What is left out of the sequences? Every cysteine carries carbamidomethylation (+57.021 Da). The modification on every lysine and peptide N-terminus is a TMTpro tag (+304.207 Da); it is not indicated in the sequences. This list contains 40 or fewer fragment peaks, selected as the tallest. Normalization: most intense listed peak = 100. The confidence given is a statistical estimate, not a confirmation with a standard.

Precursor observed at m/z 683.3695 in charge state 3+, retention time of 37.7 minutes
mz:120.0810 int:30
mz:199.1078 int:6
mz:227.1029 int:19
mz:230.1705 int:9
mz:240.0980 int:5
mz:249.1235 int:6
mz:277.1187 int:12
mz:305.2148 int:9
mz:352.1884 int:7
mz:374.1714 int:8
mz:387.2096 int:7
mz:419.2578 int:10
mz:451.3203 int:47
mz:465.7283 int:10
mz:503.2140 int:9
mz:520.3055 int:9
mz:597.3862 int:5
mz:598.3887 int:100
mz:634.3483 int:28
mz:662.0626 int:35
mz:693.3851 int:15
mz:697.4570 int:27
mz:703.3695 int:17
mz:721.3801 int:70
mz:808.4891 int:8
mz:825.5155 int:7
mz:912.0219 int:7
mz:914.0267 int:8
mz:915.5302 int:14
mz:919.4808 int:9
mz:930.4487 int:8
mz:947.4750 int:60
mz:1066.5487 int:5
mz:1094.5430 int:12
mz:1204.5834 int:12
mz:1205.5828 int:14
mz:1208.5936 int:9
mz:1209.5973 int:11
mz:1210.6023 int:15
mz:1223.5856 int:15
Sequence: NTNSPEFEQVFK, probability 0.99
Monoisotopic mass: 2047.0872 Da
Precursor mass error: -0.2 ppm
Matched intensity: 78%
Bond coverage: 10 of 11
Neutral mass: 2047.087 Da
Stretches of unproven order: P5-E6
Peaks accounted for: y2 at 598.3887; b4 at 721.3801; b6 at 947.4750; y1 at 451.3203; Imm-F at 120.0810; b3 at 634.3483; y3 at 697.4570; int. PE at 227.1029; b4-18 at 703.3695; b8 at 1223.5856; a4 at 693.3851; b8-18 at 1205.5828; int. EF at 277.1187; b7 at 1094.5430; b1 at 419.2578; int. PEFE at 503.2140; whole tag at 305.2148; b2 at 520.3055; a6 at 919.4808; y4-17 at 808.4891; b6-17 at 930.4487; int. PEF at 374.1714; y4 at 825.5155; int. EF-28 at 249.1235; int. PE-28 at 199.1078; a7 at 1066.5487

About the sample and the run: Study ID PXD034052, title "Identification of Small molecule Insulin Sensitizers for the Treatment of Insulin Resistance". The sample material stems from Mus musculus. Conditions of this sample: multiplex: pooled TMTpro-16plex channels of mixed experimental conditions. Proteolysis was carried out with trypsin. The instrument in this experiment was Orbitrap Eclipse; ions were fragmented by HCD.